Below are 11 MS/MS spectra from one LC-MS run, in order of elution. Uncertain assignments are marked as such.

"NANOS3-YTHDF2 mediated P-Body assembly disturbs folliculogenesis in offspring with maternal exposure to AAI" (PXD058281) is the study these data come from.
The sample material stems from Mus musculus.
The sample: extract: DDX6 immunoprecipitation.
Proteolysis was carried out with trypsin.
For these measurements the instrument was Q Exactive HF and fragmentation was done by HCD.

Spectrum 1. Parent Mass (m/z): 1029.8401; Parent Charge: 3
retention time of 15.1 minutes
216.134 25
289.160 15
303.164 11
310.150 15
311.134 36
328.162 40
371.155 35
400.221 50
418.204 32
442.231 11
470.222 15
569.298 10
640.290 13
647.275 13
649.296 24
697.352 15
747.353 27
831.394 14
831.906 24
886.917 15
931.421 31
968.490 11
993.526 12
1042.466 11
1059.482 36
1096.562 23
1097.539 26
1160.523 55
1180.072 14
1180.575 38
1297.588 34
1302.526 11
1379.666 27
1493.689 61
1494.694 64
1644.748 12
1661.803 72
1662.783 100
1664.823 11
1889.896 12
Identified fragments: 289.160 (y(2)), 418.204 (y(3)), 647.275 (y(5)), 931.421 (y(8)), 1059.482 (y(9)), 1160.523 (y(10)), 1297.588 (y(11)), 649.296 (y(11)(2+)), 1493.689 (y(13)), 747.353 (y(13)(2+)), 1661.803 (y(15)), 831.394 (y(15)(2+)), 1889.896 (y(17)), 1180.072 (y(22)(2+)), 1379.666 (y(26)(2+)), 328.162 (b(3)), 1097.539 (b(11)), 1042.466 (y(9)-NH3), 640.290 (y(11)-H2O(2+)), 1644.748 (y(15)-NH3), 886.917 (y(16)-H2O(2+)), 310.150 (b(3)-H2O), 311.134 (b(3)-NH3), 216.134 (internal SK), 303.164 (internal SSK), 371.155 (internal PASD), 400.221 (internal PSSK), 470.222 (internal PASDV), 1180.575 (y(22)(2+) isotope), 1494.694 (y(13) isotope)
Peptide candidates:
- QAQPSSKPASDVVQ(deam)PAPVHTQGQVNDENR as its M+2 isotope | good, 90%
Species: Mus musculus
Order taken from the database: Q1-Q3, P4-K7, P8-D11, V13-Q14, P15-A16, P17-V18, G22-V24, N25-D26, N28-R29

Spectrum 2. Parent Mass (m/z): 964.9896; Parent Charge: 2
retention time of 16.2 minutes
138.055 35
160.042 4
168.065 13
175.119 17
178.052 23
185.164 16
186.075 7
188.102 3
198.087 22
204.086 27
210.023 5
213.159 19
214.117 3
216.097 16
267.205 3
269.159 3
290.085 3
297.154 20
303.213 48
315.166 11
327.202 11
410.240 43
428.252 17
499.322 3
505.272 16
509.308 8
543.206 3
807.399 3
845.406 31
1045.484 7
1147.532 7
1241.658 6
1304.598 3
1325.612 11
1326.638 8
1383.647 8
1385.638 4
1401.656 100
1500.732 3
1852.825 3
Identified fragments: 175.119 (y(1)), 303.213 (y(2)), 505.272 (y(4)), 845.406 (y(8)), 1045.484 (y(10)), 1304.598 (y(13)), 1401.656 (y(14)), 1500.732 (y(15)), 213.159 (b(2)), 327.202 (b(3)), 428.252 (b(4)), 1383.647 (y(14)-H2O), 410.240 (b(4)-H2O), 509.308 (b(5)-H2O), 185.164 (a(2)), 188.102 (internal NT-CO), 198.087 (internal NT-H2O), 214.117 (internal VN), 216.097 (internal NT), 297.154 (internal VNT-H2O), 315.166 (internal VNT), 543.206 (internal PAGDSD)
Peptide candidates:
- LVNTVPSATAEPAGDSDKR as its M+1 isotope | firm, 99%
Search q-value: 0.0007
Species: Mus musculus
Order taken from the database: L1-V2, S7-T9, A10-E11, P12-D15, S16-D17

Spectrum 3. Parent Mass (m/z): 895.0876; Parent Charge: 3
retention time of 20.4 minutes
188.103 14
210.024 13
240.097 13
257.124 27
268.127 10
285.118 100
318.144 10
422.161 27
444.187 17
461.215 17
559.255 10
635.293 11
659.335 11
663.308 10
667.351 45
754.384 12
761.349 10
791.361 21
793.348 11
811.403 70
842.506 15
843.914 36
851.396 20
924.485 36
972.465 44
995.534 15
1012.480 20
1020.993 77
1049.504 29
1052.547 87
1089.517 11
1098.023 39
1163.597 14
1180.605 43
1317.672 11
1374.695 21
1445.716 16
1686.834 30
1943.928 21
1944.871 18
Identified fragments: 667.351 (y(7)), 754.384 (y(8)), 811.403 (y(9)), 924.485 (y(10)), 995.534 (y(11)), 1052.547 (y(12)), 1180.605 (y(13)), 1317.672 (y(14)), 659.335 (y(14)(2+)), 1374.695 (y(15)), 1445.716 (y(16)), 1686.834 (y(19)), 843.914 (y(19)(2+)), 1943.928 (y(22)), 972.465 (y(22)(2+)), 1020.993 (y(23)(2+)), 1049.504 (y(24)(2+)), 1098.023 (y(25)(2+)), 318.144 (b(3)), 1012.480 (y(23)-NH3(2+)), 1089.517 (y(25)-NH3(2+)), 257.124 (internal QGA), 268.127 (internal GPP(ox)), 285.118 (internal P(ox)GN)
Peptide candidates:
- GFP(ox)GNPGPP(ox)GSP(ox)GAAGHQGAIGSP(ox)GPAGPR | tentative, 60%
- something else | tentative, 40%

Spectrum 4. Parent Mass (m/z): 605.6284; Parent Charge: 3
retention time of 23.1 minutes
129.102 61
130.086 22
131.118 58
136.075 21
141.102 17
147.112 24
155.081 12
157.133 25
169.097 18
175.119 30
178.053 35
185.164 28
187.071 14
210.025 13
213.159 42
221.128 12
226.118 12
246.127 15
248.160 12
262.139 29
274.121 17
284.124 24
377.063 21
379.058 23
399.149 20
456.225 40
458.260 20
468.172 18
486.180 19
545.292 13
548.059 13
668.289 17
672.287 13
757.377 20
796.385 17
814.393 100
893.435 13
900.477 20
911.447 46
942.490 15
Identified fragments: 147.112 (y(1)), 262.139 (y(2)), 458.260 (y(4)), 545.292 (y(5)), 814.393 (y(8)), 942.490 (y(9)), 274.121 (b(2)), 129.102 (y(1)-H2O), 130.086 (y(1)-NH3), 796.385 (y(8)-H2O), 246.127 (a(2)), 284.124 (internal PAD), 399.149 (internal PADD), 486.180 (internal PADDS)
Peptide candidates:
- LC(cam)PADDSIKPGDSPVDK as its M+1 isotope | good, 90%
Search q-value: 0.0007
Species: Mus musculus
Order taken from the database: L1-C2, P3-I8, P10-D12, P14-V15

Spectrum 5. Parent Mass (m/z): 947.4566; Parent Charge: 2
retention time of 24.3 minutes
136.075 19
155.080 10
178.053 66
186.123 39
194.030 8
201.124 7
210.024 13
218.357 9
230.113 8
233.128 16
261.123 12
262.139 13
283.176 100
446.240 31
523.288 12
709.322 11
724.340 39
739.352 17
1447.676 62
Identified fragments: 262.139 (y(2)), 709.322 (y(6)), 1447.676 (y(13)), 724.340 (y(13)(2+)), 261.123 (b(2)), 446.240 (b(4)), 233.128 (a(2)), 155.080 (internal PG), 186.123 (internal GK), 201.124 (internal VT), 230.113 (internal TQ), 283.176 (internal PGK), 523.288 (internal PPTQV), 136.075 (immonium Y)
Peptide candidates:
- YPGKPPTQVTDNGFEDK as its M+1 isotope | good, 90%
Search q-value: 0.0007
Species: Mus musculus
Order taken from the database: Y1-P2, G3-K4, P5-D11, N12-E15, D16-K17

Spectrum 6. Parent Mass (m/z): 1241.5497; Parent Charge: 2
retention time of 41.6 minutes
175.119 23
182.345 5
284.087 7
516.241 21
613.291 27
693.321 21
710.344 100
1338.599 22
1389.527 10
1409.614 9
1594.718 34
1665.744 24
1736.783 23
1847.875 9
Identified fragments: 175.119 (y(1)), 516.241 (y(4)), 613.291 (y(5)), 710.344 (y(6)), 1338.599 (y(11)), 1594.718 (y(14)), 1665.744 (y(15)), 1736.783 (y(16)), 693.321 (y(6)-NH3)
Peptide candidates:
- SEEGDVQAAGQAGWEQQPPPEDR as its M+1 isotope | good, 90%
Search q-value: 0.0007
Species: Mus musculus
Order taken from the database: S1-Q7, G10-A12, G13-Q17, P20-D22

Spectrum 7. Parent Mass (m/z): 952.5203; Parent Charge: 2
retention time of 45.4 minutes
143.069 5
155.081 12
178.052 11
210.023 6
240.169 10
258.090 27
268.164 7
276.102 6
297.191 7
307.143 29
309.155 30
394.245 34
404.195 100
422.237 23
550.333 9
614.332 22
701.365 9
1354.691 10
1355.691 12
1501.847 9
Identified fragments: 307.143 (y(2)), 404.195 (y(3)), 614.332 (y(5)), 701.365 (y(6)), 1354.691 (y(13)), 155.081 (b(2)), 309.155 (b(4)), 422.237 (b(5)), 550.333 (b(6)), 394.245 (a(5)), 258.090 (internal PC(cam)), 268.164 (internal PGI), 1355.691 (y(13) isotope)
Peptide candidates:
- PGPGIKPGEVVATSPLPC(cam)K | good, 90%
Precursor mass error: +1.2 ppm
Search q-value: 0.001
Species: Mus musculus
Order taken from the database: P1-G2, P3-G4, P7-T13, P15-L16, C18-K19

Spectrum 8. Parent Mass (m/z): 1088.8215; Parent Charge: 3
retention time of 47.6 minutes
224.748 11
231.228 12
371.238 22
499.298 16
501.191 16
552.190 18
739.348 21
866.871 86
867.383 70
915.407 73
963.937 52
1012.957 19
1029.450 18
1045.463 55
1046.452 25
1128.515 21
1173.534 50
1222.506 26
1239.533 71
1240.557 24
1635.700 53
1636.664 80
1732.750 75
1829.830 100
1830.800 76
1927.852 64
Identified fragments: 371.238 (y(3)), 499.298 (y(4)), 1045.463 (y(9)), 1173.534 (y(10)), 1635.700 (y(14)), 1732.750 (y(15)), 866.871 (y(15)(2+)), 1829.830 (y(16)), 915.407 (y(16)(2+)), 963.937 (y(17)(2+)), 739.348 (b(7)), 1239.533 (b(11)), 1222.506 (b(11)-NH3), 501.191 (internal NEEQ)
Peptide candidates:
- GHPNYGLNEEQPPPPPYSDQAC(cam)GEEQPVR as its M+2 isotope | good, 90%
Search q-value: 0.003
Species: Mus musculus
Order taken from the database: G1-L7, N8-Q11, P16-D19, A21-E25, P27-R29

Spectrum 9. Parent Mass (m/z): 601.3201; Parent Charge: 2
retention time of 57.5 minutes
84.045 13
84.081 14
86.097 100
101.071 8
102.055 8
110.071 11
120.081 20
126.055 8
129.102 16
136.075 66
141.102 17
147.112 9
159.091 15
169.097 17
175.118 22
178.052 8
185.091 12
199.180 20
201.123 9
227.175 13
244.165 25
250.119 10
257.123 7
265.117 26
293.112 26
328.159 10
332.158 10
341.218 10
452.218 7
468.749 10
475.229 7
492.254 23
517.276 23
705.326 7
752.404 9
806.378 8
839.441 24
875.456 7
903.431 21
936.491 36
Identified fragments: 175.118 (y(1)), 492.254 (y(4)), 752.404 (y(6)), 839.441 (y(7)), 936.491 (y(8)), 468.749 (y(8)(2+)), 517.276 (y(9)(2+)), 169.097 (b(2)), 475.229 (y(4)-NH3), 141.102 (a(2)), 185.091 (internal PS), 332.158 (internal PSF), 86.097 (immonium L/I), 120.081 (immonium F), 136.075 (immonium Y)
Peptide candidates:
- PAPPSFLPGYR | firm, 99%
Precursor mass error: -2.9 ppm
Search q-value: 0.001
Species: Mus musculus
Order taken from the database: P1-A2, F6-L7, P8-Y10

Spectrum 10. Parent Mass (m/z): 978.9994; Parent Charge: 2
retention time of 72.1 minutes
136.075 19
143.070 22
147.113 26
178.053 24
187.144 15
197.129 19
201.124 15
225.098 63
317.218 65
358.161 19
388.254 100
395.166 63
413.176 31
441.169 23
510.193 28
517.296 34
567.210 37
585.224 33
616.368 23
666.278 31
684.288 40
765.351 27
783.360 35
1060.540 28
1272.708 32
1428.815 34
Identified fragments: 147.113 (y(1)), 317.218 (y(3)), 388.254 (y(4)), 517.296 (y(5)), 616.368 (y(6)), 1060.540 (y(10)), 1272.708 (y(12)), 1428.815 (y(14)), 441.169 (b(4)), 585.224 (b(6)), 684.288 (b(7)), 783.360 (b(8)), 510.193 (b(5)-H2O), 567.210 (b(6)-H2O), 666.278 (b(7)-H2O), 765.351 (b(8)-H2O), 413.176 (a(4)), 201.124 (internal LS), 225.098 (internal SH), 358.161 (internal VEE)
Peptide candidates:
- ESSHSGVVLSVEEVEAGLK as its M+1 isotope | firm, 99%
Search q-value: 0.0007
Species: Mus musculus
Order taken from the database: E1-H4, S10-E13, G17-L18

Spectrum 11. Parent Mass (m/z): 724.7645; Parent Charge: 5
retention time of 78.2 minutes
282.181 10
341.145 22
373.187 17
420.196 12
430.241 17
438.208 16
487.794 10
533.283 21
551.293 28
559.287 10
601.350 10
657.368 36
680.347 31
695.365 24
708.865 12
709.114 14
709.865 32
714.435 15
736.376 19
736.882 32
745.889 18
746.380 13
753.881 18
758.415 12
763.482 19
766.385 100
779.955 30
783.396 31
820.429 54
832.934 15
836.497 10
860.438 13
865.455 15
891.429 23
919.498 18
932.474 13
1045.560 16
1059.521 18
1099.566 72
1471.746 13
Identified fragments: 766.385 (y(6)), 865.455 (y(7)), 1099.566 (y(9)), 1471.746 (y(12)), 736.376 (y(12)(2+)), 438.208 (b(4)), 551.293 (b(5)), 891.429 (b(8)), 1059.521 (b(10)), 420.196 (b(4)-H2O), 533.283 (b(5)-H2O), 282.181 (internal PAI), 341.145 (internal PQD), 373.187 (internal PFQ), 736.882 (y(12)(2+) isotope)
Peptide candidates:
- AQHTLPQDPAIVQ(deam)SSLGSASASPFQPHVPYSPFR as its M+1 isotope | fair, 65%
- AQHTLPQDPAIVQSSLGSASASPFQPHVPYSPFR as its M+2 isotope | speculative, 25%
Either deamidation, or the instrument picked a heavier isotope.
Species: Mus musculus